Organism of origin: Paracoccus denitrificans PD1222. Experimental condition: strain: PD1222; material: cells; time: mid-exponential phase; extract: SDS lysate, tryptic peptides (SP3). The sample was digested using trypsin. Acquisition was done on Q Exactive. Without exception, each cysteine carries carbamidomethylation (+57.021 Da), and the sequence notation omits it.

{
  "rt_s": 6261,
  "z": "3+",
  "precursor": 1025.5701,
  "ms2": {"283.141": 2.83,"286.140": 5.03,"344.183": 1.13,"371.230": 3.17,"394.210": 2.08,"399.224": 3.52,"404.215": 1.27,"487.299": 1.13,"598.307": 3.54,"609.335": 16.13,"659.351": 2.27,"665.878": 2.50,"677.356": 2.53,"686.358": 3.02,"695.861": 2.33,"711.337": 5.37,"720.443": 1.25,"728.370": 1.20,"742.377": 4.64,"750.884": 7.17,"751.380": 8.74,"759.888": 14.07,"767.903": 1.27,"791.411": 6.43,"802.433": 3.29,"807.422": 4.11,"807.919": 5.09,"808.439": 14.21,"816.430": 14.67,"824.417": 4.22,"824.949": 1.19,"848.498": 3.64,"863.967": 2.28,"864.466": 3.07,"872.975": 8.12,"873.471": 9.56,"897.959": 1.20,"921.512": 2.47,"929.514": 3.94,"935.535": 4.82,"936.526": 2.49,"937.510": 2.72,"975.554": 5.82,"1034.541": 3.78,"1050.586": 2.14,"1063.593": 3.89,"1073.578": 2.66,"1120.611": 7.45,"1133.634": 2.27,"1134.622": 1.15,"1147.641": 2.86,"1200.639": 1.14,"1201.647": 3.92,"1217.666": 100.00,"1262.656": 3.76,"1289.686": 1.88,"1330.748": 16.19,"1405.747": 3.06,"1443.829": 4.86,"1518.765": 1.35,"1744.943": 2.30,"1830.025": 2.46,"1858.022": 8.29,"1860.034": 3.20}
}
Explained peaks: [(720.443, "y6"), (848.498, "y8"), (935.535, "y9"), (1063.593, "y11"), (1120.611, "y12"), (1217.666, "y13"), (609.335, "y13^2"), (1330.748, "y14"), (665.878, "y14^2"), (1443.829, "y15"), (598.307, "b5"), (808.439, "b7"), (1073.578, "b10"), (1201.647, "b12"), (1518.765, "b15"), (759.888, "b15^2"), (816.430, "b16^2"), (1744.943, "b17"), (872.975, "b17^2"), (1858.022, "b18"), (929.514, "b18^2"), (1200.639, "y13-17"), (677.356, "b6-18"), (791.411, "b7-17"), (686.358, "b14-18^2"), (750.884, "b15-18^2"), (751.380, "b15-17^2"), (807.422, "b16-18^2"), (807.919, "b16-17^2"), (863.967, "b17-18^2"), (864.466, "b17-17^2"), (1830.025, "a18"), (283.141, "internal PGGA"), (344.183, "internal TEL"), (394.210, "internal PPAGA"), (873.471, "b17^2+i")]
Ranking: {"QANQRPLPPAGASTELIIPGGASGAAFLITR": "90%"}
Formula: C136H224N40O41
Bonds covered: 13 of 30
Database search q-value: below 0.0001
Measured neutral mass: 3073.688 Da
Order not shown by the fragments: Q1-R5, P6-L7, P8-A10, G11-A12, S13-E15, G21-A22, G24-A25, A26-R31